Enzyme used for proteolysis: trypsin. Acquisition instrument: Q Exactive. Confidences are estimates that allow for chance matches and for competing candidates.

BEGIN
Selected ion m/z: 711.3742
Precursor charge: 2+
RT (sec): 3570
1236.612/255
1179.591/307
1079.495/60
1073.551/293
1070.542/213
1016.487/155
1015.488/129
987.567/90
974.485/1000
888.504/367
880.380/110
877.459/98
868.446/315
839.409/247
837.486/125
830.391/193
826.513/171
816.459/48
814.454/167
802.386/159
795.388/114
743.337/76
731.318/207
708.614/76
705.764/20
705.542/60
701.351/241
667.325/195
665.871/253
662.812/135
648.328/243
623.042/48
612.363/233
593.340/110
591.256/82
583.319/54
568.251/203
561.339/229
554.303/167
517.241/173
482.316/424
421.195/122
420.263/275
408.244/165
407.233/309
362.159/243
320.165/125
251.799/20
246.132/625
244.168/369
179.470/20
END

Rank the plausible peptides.
- GKYVC[Carbamidomethyl]LFFYPK, probability 0.99

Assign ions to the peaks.
244.168,y2
407.233,y3
421.195,C[Carbamidomethyl]LF internal
554.303,y4
591.256,b5-NH3
814.454,y6
868.446,b7
974.485,y7
1015.488,b8
1016.487,b8 iso1
1073.551,y8
1236.612,y9

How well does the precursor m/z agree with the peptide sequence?
The mass error is +8.8 ppm, as the calculated m/z is 711.3679.

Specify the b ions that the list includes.
b7 and b8.

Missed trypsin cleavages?
1 in total, after K2.

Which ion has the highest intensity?
m/z 974.485 is y7: the last 7 residues (CLFFYPK), charge 1+.